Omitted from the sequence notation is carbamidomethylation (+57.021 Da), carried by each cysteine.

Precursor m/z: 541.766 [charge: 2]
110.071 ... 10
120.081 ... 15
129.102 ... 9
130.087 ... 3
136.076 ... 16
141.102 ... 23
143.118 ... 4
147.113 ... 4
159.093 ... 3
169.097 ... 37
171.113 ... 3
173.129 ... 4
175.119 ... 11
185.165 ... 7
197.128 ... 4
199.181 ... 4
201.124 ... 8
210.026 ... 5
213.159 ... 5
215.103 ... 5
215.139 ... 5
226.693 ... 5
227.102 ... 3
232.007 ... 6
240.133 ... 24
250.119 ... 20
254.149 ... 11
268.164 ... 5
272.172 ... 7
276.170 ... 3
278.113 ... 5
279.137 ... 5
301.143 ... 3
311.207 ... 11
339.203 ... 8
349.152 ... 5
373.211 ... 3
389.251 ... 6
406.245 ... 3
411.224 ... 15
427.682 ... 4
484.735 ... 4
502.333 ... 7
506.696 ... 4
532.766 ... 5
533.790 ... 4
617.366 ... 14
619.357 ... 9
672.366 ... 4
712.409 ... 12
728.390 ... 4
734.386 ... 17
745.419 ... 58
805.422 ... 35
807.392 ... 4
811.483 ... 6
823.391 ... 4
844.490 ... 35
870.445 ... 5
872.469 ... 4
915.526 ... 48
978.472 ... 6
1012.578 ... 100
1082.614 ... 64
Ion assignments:
y1 +R	175.119
y2 +P	272.172
y5 +SFL	619.357
y6 +D	734.386
y7 +A	805.422
b2 +NY	278.113
b3 +A	349.152
a2	250.119
p-18^2	532.766
Imm-F	120.081
Imm-Y	136.076
Hits:
1) NYADSFLPR 0.99
Modifications: none; Molecular formula: C49H71N13O15; Monoisotopic mass: 1081.5193 Da; Bonds covered: 5 of 8; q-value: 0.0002; Protein match: Selenocysteine-specific elongation factor (EEFSEC, P57772); Residues: 458-466; Organism: Homo sapiens; Precursor neutral mass: 1081.517 Da

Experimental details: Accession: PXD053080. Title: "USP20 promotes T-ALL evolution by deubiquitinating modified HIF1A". The analysed material came from Homo sapiens. Experimental condition: material: cell lysate immunoprecipitate; genotype: USP20-Flag overexpression; treatment: anti-Flag (USP20-Flag) pull-down. The digest was prepared with trypsin. Instrument = Orbitrap Exploris 480. Charge deconvolution was applied to those fragments whose charge was readable.